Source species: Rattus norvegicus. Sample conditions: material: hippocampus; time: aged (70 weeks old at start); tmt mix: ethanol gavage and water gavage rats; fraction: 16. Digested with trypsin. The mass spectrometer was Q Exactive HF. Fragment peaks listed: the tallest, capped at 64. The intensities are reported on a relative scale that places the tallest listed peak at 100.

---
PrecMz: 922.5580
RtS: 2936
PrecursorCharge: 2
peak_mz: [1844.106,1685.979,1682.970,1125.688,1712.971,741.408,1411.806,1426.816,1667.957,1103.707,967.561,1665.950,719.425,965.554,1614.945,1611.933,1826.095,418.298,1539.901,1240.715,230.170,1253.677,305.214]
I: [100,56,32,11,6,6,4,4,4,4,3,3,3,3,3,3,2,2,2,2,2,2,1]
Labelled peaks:
  1103.71 y4
  1240.72 y5 +D[+21.9819]
  1426.82 y7 +SV
  418.30 b1 +[+304.2071]-L
  741.41 b4 +SVD[+21.9819]
  1844.11 precursor
  305.21 cleaved tag
Match: [+304.2071]-LSVDYGK[+304.2071]K[+304.2071] and a sodium ion in place of a proton (+21.982 Da), position not fixed by the fragments, 0.40
Precursor neutral mass: 1843.101 Da